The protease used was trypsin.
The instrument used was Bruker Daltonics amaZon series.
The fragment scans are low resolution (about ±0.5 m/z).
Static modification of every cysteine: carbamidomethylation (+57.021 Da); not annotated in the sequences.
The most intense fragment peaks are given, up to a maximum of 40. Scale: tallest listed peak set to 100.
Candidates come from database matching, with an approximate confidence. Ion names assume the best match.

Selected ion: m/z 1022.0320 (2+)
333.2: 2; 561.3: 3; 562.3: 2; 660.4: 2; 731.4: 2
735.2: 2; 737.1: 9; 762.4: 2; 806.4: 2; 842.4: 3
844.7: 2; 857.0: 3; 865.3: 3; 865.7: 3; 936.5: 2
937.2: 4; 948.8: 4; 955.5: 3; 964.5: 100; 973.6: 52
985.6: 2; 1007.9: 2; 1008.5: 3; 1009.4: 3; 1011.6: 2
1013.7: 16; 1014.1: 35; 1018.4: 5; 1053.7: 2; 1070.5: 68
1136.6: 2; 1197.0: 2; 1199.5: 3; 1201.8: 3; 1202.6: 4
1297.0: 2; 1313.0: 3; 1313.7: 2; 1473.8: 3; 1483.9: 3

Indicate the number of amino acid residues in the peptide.
Length: 19 residues.

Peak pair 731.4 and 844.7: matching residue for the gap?
Peak-to-peak difference 113.3; matches leucine or isoleucine (L/I), residue mass 113.1.

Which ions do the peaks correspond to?
y3 +GEK at 333.2, y5 +EV at 561.3, y6 +V at 660.4, y7 +A at 731.4, y8 +I at 844.7, y9 +E at 973.6, y11 +ID at 1201.8, y13²⁺ +RD at 737.1, y18²⁺ at 964.5, b8 at 842.4, b10 +ID at 1070.5, b11 +E at 1199.5, b15²⁺ at 806.4, b10-NH3 at 1053.7

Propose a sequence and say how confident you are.
DGAVLDRDIDEIAVEVGEK (firm, 99%)

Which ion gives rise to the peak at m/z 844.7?
The m/z 844.7 peak is y8, meaning the last 8 residues (IAVEVGEK), charge 1+.